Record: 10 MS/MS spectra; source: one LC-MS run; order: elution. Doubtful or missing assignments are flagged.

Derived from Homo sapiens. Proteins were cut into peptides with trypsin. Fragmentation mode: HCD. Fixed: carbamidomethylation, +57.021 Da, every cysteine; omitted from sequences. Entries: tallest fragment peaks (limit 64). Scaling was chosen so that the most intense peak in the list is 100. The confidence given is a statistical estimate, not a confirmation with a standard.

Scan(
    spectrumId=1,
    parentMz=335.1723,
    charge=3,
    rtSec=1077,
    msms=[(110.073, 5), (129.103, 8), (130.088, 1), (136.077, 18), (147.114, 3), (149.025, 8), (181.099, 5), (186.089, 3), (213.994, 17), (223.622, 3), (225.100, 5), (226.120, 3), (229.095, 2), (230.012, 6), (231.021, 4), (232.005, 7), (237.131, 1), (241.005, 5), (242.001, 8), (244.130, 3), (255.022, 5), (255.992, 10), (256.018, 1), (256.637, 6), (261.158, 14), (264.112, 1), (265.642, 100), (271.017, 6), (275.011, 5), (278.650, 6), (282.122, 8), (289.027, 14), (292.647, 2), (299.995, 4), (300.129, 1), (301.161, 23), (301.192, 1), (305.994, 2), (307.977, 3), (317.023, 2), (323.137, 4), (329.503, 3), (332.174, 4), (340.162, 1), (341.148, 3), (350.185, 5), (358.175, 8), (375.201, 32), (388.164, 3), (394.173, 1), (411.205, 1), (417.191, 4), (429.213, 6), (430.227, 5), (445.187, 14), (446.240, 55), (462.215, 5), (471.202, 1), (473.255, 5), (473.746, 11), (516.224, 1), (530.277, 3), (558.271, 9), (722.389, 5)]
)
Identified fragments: {"110.073": "imm(H)", "129.103": "y1-H2O", "130.088": "y1-NH3", "136.077": "imm(Y)", "147.114": "y1", "223.622": "y4 2+", "244.130": "y2-NH3", "261.158": "y2", "264.112": "b3-H2O", "282.122": "b3", "358.175": "y3-NH3", "375.201": "y3", "388.164": "internal SHY", "417.191": "a4", "429.213": "y4-NH3", "430.227": "y7 2+", "445.187": "b4", "446.240": "y4", "473.746": "y8 2+", "530.277": "a5", "558.271": "b5", "722.389": "y6"}
Top candidate: GSHYIANNK 0.99
Calculated mass: 1002.4883 Da; Mass error: +6.7 ppm

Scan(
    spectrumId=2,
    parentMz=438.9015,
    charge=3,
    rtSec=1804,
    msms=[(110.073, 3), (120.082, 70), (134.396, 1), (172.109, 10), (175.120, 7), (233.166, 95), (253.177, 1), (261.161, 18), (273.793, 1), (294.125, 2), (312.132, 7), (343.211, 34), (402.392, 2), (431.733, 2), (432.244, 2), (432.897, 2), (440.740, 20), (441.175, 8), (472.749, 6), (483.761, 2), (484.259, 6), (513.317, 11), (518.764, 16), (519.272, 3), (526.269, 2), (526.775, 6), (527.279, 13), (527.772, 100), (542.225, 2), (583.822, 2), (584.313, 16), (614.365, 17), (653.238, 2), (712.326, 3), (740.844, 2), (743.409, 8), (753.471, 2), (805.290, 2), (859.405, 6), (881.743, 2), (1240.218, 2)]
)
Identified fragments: {"110.073": "imm(H)", "120.082": "imm(F)", "172.109": "y3 2+", "175.120": "y1", "233.166": "a2", "261.161": "b2", "312.132": "internal SSH", "343.211": "y3", "431.733": "y8-H2O 2+", "432.897": "precursor-H2O 3+", "440.740": "y8 2+", "441.175": "internal SSHQ[+0.9840]", "484.259": "y9 2+", "513.317": "y5", "518.764": "y10-H2O 2+", "526.269": "b10-H2O 2+", "527.772": "y10 2+", "584.313": "y11 2+", "614.365": "y6", "743.409": "y7", "859.405": "b8"}
Top candidate: FISSHQ[+0.9840]TGIPAR 0.99
Calculated mass: 1313.6728 Da; Mass error: +7.5 ppm

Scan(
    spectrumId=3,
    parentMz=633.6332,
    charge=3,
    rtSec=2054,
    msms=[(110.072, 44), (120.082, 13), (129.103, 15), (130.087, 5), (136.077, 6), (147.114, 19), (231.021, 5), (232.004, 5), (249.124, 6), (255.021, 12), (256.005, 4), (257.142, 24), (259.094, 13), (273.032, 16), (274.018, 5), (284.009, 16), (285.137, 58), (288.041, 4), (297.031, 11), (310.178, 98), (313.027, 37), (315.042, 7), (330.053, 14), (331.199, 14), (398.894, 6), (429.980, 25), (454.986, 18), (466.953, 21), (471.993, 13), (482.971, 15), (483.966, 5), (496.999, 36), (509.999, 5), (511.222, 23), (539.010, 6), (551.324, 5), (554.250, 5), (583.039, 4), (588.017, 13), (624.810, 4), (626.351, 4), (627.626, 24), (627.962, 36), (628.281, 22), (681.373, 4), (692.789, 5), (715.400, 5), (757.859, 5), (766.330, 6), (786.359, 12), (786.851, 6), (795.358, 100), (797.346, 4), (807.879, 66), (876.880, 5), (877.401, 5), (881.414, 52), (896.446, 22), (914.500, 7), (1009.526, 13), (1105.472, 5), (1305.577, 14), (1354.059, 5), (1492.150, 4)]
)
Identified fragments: {"110.072": "imm(H)", "120.082": "imm(F)", "129.103": "y1-H2O", "130.087": "y1-NH3", "136.077": "imm(Y)", "147.114": "y1", "249.124": "internal FT", "257.142": "a2", "285.137": "b2", "310.178": "y2", "554.250": "y4", "627.626": "precursor-H2O 3+", "627.962": "precursor-NH3 3+", "786.359": "b13-H2O 2+", "786.851": "b13-NH3 2+", "795.358": "b13 2+", "807.879": "y13 2+", "881.414": "y14 2+"}
Top candidate: HFTVAQNERFDEDYK 0.90
Calculated mass: 1897.8595 Da; Mass error: +9.6 ppm

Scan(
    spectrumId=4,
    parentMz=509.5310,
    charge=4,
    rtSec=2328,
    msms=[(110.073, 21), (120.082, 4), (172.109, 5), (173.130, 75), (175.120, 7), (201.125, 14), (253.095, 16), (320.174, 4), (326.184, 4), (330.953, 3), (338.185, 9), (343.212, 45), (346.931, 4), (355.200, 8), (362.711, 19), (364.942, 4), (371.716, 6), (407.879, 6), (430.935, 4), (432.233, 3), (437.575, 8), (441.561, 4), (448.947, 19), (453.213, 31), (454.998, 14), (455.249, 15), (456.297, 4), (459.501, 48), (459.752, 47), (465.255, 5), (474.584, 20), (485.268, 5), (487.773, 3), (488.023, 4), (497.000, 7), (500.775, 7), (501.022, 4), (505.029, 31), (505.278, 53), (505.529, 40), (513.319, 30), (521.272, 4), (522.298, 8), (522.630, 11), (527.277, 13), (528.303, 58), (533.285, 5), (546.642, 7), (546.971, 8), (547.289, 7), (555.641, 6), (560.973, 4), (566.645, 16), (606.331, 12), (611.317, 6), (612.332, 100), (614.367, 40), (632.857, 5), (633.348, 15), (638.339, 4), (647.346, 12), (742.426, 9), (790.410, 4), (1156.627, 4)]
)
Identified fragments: {"110.073": "imm(H)", "120.082": "imm(F)", "172.109": "y3 2+", "173.130": "a2", "175.120": "y1", "201.125": "b2", "253.095": "internal HD", "320.174": "b3-H2O", "326.184": "y3-NH3", "338.185": "b3", "343.212": "y3", "362.711": "y7-H2O 2+", "371.716": "y7 2+", "453.213": "b4", "456.297": "y4", "459.501": "y16 4+", "459.752": "y16 4+ 13C", "474.584": "b12 3+", "487.773": "y17 4+", "488.023": "y17 4+ 13C", "505.029": "precursor-H2O 4+", "505.278": "precursor-NH3 4+", "505.529": "precursor-NH3 4+ 13C", "513.319": "y5", "527.277": "y10 2+", "528.303": "y14 3+", "566.645": "y15 3+", "612.332": "y16 3+", "614.367": "y6", "638.339": "b11-H2O 2+", "647.346": "b11 2+", "742.426": "y7", "790.410": "b14 2+", "1156.627": "b10"}
Top candidate: SIHDLRFISSHQTGIPAR 0.99
Calculated mass: 2034.0759 Da; Mass error: +9.3 ppm

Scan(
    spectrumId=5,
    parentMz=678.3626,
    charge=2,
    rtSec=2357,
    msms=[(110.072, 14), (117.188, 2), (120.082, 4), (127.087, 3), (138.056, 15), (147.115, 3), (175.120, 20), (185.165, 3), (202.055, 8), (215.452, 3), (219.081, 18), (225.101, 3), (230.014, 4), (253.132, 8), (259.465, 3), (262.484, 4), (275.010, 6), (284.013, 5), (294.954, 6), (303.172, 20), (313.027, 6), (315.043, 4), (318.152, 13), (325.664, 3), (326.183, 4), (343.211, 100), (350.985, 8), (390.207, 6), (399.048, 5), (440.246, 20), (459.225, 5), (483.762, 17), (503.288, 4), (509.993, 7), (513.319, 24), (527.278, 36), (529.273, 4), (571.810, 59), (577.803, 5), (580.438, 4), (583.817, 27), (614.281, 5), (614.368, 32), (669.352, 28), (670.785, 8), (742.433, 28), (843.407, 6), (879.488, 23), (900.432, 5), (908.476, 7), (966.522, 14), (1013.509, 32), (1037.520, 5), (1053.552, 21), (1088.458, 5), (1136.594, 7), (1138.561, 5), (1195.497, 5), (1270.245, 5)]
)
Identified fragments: {"110.072": "imm(H)", "120.082": "imm(F)", "175.120": "y1", "225.101": "internal SH", "303.172": "b2", "326.183": "y3-NH3", "343.211": "y3", "390.207": "b3", "440.246": "y8 2+", "459.225": "b4-H2O", "483.762": "y9 2+", "513.319": "y5", "527.278": "y10 2+", "583.817": "y11 2+", "614.368": "y6", "669.352": "precursor-H2O 2+", "742.433": "y7", "843.407": "b7", "879.488": "y8", "900.432": "b8", "966.522": "y9", "1013.509": "b9", "1053.552": "y10"}
Top candidate: [+42.0106]-FISSHQTGIPAR 0.99
Calculated mass: 1354.6993 Da; Mass error: +8.3 ppm

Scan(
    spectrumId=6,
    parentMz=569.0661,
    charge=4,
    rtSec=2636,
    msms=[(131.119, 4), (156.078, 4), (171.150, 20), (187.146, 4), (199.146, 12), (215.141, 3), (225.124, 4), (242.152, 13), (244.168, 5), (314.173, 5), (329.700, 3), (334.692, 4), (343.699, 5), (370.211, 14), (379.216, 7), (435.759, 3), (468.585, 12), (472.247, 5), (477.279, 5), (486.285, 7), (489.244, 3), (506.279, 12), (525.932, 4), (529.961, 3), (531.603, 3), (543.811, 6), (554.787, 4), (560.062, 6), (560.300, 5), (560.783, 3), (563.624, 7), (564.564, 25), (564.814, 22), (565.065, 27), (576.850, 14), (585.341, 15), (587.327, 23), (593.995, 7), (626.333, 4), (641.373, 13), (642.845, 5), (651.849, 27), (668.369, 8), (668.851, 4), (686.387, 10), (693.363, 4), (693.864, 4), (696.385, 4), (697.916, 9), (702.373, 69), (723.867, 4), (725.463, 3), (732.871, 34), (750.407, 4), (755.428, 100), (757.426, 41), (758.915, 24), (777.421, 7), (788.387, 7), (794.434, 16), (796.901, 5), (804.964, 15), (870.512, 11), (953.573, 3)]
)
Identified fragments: {"187.146": "internal LT-CO", "215.141": "internal LT", "334.692": "b6-H2O 2+", "343.699": "b6 2+", "370.211": "b7-H2O 2+", "379.216": "b7 2+", "435.759": "b8 2+", "468.585": "y12 3+", "477.279": "b9-H2O 2+", "486.285": "b9 2+", "506.279": "y13 3+", "529.961": "y14 3+", "543.811": "y9 2+", "564.564": "precursor-H2O 4+", "564.814": "precursor-NH3 4+", "565.065": "precursor-NH3 4+ 13C", "585.341": "b5", "587.327": "y10 2+", "642.845": "y11-H2O 2+", "651.849": "y11 2+", "686.387": "b6", "693.363": "y12-H2O 2+", "693.864": "y12-NH3 2+", "696.385": "y6", "702.373": "y12 2+", "750.407": "y13-NH3 2+", "757.426": "b7", "758.915": "y13 2+", "794.434": "y14 2+", "870.512": "b8"}
Top candidate: IRSDLTALTESYVKHQGLNK 0.90
Calculated mass: 2272.2175 Da; Mass error: +7.8 ppm

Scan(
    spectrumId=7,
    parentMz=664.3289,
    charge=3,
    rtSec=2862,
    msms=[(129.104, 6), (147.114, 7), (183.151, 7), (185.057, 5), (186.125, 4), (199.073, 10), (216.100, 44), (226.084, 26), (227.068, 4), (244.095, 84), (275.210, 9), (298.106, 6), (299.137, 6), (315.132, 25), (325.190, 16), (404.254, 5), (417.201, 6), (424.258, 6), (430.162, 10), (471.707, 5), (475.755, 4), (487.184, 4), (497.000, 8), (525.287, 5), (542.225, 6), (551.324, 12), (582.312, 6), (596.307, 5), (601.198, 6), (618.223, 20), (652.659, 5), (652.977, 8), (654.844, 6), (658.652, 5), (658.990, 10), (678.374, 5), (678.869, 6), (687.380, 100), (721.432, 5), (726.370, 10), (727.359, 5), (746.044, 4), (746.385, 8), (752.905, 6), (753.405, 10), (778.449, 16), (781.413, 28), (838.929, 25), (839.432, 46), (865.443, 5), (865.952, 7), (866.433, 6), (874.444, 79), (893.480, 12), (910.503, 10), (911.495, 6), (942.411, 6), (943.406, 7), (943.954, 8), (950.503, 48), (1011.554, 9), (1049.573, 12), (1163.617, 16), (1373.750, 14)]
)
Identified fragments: {"129.104": "y1-H2O", "147.114": "y1", "216.100": "a2", "226.084": "b2-H2O", "227.068": "b2-NH3", "244.095": "b2", "275.210": "y2", "298.106": "b3-NH3", "315.132": "b3", "325.190": "internal PIN", "404.254": "y3", "424.258": "internal PINV", "430.162": "b4", "475.755": "y9 2+", "487.184": "b5", "525.287": "y10 2+", "551.324": "y4", "582.312": "y11 2+", "596.307": "internal PINVGD", "601.198": "b6-NH3", "618.223": "b6", "658.652": "precursor-NH3 3+", "658.990": "precursor-NH3 3+ 13C", "678.374": "y13-H2O 2+", "678.869": "y13-NH3 2+", "687.380": "y13 2+", "721.432": "y6", "752.905": "y14 2+", "753.405": "y14 2+ 13C", "778.449": "y7", "781.413": "y15 2+", "838.929": "y16 2+", "839.432": "y16 2+ 13C", "865.443": "y17-H2O 2+", "865.952": "y17-H2O 2+ 13C", "874.444": "y17 2+", "893.480": "y8", "942.411": "b9", "950.503": "y9", "1049.573": "y10", "1163.617": "y11", "1373.750": "y13"}
Top candidate: NEADGMPINVGDGGLFEKK 0.99
Calculated mass: 1989.9466 Da; Mass error: +9.2 ppm

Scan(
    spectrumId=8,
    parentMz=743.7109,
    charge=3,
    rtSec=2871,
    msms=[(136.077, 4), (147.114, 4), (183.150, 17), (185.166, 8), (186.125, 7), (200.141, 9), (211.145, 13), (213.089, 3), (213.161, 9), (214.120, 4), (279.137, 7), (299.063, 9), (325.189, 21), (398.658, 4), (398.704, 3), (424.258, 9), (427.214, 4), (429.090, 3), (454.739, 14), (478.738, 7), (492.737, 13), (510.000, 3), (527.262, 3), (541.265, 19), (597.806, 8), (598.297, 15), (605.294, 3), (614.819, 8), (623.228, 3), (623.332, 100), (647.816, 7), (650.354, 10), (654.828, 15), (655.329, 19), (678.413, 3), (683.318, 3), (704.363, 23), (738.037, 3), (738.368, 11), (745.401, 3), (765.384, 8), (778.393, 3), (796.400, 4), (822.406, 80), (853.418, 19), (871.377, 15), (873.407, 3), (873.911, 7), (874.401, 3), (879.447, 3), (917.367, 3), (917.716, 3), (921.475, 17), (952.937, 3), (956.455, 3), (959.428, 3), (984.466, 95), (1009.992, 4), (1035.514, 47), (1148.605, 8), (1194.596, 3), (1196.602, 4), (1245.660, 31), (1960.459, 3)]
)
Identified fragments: {"147.114": "y1", "183.150": "a2", "186.125": "internal NV-CO", "211.145": "b2", "214.120": "internal NV", "325.189": "internal PIN", "398.704": "b7 2+", "424.258": "internal PINV", "427.214": "b8 2+", "492.737": "b9 2+", "541.265": "b10 2+", "597.806": "b11 2+", "614.819": "y12-NH3 2+", "623.332": "y12 2+", "650.354": "y6", "654.828": "b12 2+", "655.329": "b12 2+ 13C", "683.318": "internal PRNEAD", "704.363": "b13 2+", "738.037": "precursor-NH3 3+", "765.384": "y7", "778.393": "b7-H2O", "796.400": "b7", "822.406": "y8", "853.418": "b8", "921.475": "y9", "984.466": "b9", "1009.992": "y19 2+", "1035.514": "y10", "1148.605": "y11", "1194.596": "b11", "1245.660": "y12"}
Top candidate: IPRNEADGMPINVGDGGLFEK 0.99
Calculated mass: 2228.0896 Da; Mass error: +9.5 ppm

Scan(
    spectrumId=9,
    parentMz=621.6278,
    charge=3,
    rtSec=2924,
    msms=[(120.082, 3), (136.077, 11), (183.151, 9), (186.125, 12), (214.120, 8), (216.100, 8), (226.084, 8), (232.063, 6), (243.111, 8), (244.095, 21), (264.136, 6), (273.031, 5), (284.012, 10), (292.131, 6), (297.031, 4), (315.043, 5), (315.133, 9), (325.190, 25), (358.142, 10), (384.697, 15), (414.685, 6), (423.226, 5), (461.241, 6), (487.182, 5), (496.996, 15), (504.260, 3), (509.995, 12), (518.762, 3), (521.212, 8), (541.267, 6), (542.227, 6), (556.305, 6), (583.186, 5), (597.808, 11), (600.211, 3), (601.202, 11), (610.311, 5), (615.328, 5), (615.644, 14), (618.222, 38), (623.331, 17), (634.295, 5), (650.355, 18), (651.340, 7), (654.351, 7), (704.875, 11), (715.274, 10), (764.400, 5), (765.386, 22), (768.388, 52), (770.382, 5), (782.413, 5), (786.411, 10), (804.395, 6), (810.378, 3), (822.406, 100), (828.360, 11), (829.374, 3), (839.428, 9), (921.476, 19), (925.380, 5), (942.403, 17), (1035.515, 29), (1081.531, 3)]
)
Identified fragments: {"120.082": "imm(F)", "186.125": "internal NV-CO", "214.120": "internal NV", "216.100": "a2", "226.084": "b2-H2O", "244.095": "b2", "315.133": "b3", "325.190": "internal PIN", "423.226": "y3", "461.241": "y9 2+", "487.182": "b5", "600.211": "b6-H2O", "601.202": "b6-NH3", "618.222": "b6", "623.331": "y12 2+", "650.355": "y6", "715.274": "b7", "765.386": "y7", "804.395": "y8-H2O", "822.406": "y8", "828.360": "b8", "921.476": "y9", "925.380": "b9-NH3", "942.403": "b9", "1035.515": "y10"}
Top candidate: NEADGMPINVGDGGLFEK 0.99
Calculated mass: 1861.8516 Da; Mass error: +5.3 ppm

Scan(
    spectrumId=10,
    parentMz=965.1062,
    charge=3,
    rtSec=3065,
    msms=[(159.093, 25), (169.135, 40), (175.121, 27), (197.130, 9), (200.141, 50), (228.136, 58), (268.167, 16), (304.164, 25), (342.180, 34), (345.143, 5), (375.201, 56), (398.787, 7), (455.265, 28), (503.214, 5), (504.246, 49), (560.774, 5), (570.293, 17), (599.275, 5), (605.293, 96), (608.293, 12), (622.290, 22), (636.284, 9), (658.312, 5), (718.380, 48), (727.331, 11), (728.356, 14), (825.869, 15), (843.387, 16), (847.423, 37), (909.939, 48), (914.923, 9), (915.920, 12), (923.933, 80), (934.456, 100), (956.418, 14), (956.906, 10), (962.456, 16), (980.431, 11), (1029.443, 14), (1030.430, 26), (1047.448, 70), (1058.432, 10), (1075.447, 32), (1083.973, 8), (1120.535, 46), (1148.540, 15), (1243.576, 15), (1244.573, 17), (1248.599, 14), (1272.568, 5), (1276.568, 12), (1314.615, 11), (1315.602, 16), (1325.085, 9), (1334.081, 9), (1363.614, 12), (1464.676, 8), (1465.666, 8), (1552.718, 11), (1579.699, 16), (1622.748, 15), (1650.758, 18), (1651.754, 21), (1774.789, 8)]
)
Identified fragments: {"159.093": "imm(W)", "169.135": "internal PV-CO", "175.121": "y1", "197.130": "internal PV", "268.167": "internal PVA", "304.164": "y2", "345.143": "internal TDQ", "375.201": "y3", "504.246": "y4", "560.774": "y9 2+", "605.293": "y5", "718.380": "y6", "847.423": "y7", "909.939": "y16 2+", "934.456": "y8", "1047.448": "a10", "1075.447": "b10", "1120.535": "y9", "1248.599": "y10", "1363.614": "y11", "1464.676": "y12", "1622.748": "y14"}
Top candidate: [+43.0058]-NIN[+0.9840]LDSADGMPVASTDQWSELTEAER 0.70; [+43.0058]-N[+0.9840]INLDSADGMPVASTDQWSELTEAER 0.30
Positional isomers that this scan does not fully resolve.